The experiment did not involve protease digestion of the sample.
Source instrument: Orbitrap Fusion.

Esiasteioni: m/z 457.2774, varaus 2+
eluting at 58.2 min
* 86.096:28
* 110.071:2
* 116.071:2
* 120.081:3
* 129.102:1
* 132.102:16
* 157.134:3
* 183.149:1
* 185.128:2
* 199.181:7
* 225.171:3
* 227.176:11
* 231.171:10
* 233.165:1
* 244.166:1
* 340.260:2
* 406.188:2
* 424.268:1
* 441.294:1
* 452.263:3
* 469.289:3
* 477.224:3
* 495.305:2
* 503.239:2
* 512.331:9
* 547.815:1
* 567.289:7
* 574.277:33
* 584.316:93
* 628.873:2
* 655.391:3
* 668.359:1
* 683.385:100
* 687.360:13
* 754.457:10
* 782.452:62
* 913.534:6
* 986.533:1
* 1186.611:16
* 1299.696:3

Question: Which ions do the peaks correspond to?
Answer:
ion	m/z
imm. L/I	86.096
y1	132.102
internal LA-CO	157.134
internal LA	185.128
y2	231.171
a5	441.294
b5-NH3	452.263
b5	469.289
b6-NH3	567.289
b6	584.316
a7	655.391
b7	683.385
a8	754.457
b8	782.452

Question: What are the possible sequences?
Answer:
* RLAGADVVL (99%)

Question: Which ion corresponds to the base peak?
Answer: The ion at m/z 683.385 is b7, corresponding to the first 7 residues (RLAGADV), charge 1+.